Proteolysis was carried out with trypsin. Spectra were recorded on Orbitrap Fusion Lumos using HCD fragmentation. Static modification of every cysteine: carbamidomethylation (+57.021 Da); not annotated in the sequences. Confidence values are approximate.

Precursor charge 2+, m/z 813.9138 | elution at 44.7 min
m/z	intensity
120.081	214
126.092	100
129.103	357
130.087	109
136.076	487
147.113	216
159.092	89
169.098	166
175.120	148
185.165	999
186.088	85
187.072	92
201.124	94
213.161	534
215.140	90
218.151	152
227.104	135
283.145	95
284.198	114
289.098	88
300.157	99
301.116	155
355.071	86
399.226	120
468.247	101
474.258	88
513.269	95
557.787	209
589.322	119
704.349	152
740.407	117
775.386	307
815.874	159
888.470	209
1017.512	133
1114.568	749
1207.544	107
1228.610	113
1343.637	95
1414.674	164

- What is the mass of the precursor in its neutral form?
  By the relation M = (m/z − 1.00728) × 2, M is 1625.813 Da.

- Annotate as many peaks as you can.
  147.11: y1 +K, 218.15: y2 +A, 589.32: y5 +ELE, 704.35: y6 +D, 775.39: y7 +A, 888.47: y8 +L, 1017.51: y9 +E, 1114.57: y10 +P, 557.79: y10^2, 1228.61: y11 +N, 1343.64: y12 +D, 1414.67: y13 +A, 213.16: b2 +VI, 284.20: b3 +A, 399.23: b4 +D, 513.27: b5 +N, 129.10: y1-18, 130.09: y1-17, 201.12: y2-17, 185.17: a2, 187.07: internal-AD, 227.10: internal-PE, 300.16: internal-IAD, 301.12: internal-ADN

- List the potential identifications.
  VIADNPELADELEAK - confident

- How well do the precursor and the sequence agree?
  Referenced to the computed m/z of 813.9147, the error is -1.1 ppm.

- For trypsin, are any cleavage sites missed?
  No missed sites.

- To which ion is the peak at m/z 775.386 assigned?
  At m/z 775.386: y7, corresponding to the last 7 residues (ADELEAK), charge 1+.

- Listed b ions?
  b2, b3, b4 and b5.